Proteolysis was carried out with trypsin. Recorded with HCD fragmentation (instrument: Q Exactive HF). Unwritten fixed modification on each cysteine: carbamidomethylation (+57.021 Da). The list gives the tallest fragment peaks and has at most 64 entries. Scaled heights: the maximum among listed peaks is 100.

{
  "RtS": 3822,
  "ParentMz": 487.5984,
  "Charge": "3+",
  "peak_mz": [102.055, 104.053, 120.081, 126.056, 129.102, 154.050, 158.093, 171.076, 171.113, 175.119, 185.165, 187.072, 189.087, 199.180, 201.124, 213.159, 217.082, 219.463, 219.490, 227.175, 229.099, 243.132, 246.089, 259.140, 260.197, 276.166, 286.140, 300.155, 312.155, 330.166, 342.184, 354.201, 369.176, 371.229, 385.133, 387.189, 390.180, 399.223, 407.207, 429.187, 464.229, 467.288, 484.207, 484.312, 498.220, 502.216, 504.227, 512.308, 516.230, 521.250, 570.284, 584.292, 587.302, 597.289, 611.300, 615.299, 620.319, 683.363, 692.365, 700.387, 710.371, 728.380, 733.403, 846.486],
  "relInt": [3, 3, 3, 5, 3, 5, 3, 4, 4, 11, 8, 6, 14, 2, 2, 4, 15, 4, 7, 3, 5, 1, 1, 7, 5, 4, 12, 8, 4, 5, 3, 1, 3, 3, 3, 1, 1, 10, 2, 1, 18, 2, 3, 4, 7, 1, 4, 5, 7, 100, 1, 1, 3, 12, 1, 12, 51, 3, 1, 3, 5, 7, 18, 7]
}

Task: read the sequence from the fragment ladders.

The 3+ precursor at m/z 487.5984 corresponds to a neutral mass of 1459.773 Da.

y series from the C-terminal end, starting value H2O + H+ (19.018):
y1 175.119: +156.101 = R
y2 276.166: +101.047 = T
y3 407.207: +131.041 = M
y4 464.229: +57.022 = G
y5 521.250: +57.021 = G
y6 620.319: +99.069 = V
y7 733.403: +113.084 = L/I
y8 846.486: +113.083 = L/I
Mass difference, last y ion to MH+: 614.29 = a stretch of undetermined residues

Starting from a proton (1.007), the b series reads from the N-terminus:
b2 217.082: +216.075 = tentatively D + T, or E + S, order unknown
b3 330.166: +113.084 = L/I
b4 387.189: +57.023 = G
b5 516.230: +129.041 = E
b6 615.299: +99.069 = V
b7 728.380: +113.081 = L/I

Combined: {216.075}LGEVLLVGGMTR. These steps give only the mass of each gap. Each L may be isoleucine.

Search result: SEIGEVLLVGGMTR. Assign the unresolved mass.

The gap of 216.075 is SE, calculated 216.075.
Whole peptide: calculated 1459.770 Da, measured 1459.773.

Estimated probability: 99%
Fragment matches: 175.12 [y1+], 276.17 [y2+], 407.21 [y3+], 464.23 [y4+], 521.25 [y5+], 620.32 [y6+], 733.40 [y7+], 846.49 [y8+], 217.08 [b2+], 330.17 [b3+], 387.19 [b4+], 516.23 [b5+], 615.30 [b6+], 728.38 [b7+], 158.09 [y1-NH3+], 259.14 [y2-NH3+], 390.18 [y3-NH3+], 504.23 [y5-NH3+], 312.16 [b3-H2O+], 369.18 [b4-H2O+], 498.22 [b5-H2O+], 597.29 [b6-H2O+], 710.37 [b7-H2O+], 189.09 [a2+], 587.30 [a6+], 700.39 [a7+], 171.11 [int(IG)], 185.17 [int(VL-CO)], 187.07 [int(GE)], 199.18 [int(LL-CO)], 213.16 [int(VL)], 227.18 [int(LL)], 243.13 [int(EI)], 246.09 [int(GGM)], 286.14 [int(GEV)], 300.16 [int(EIG)], 399.22 [int(IGEV)], 102.06 [imm E], 104.05 [imm M]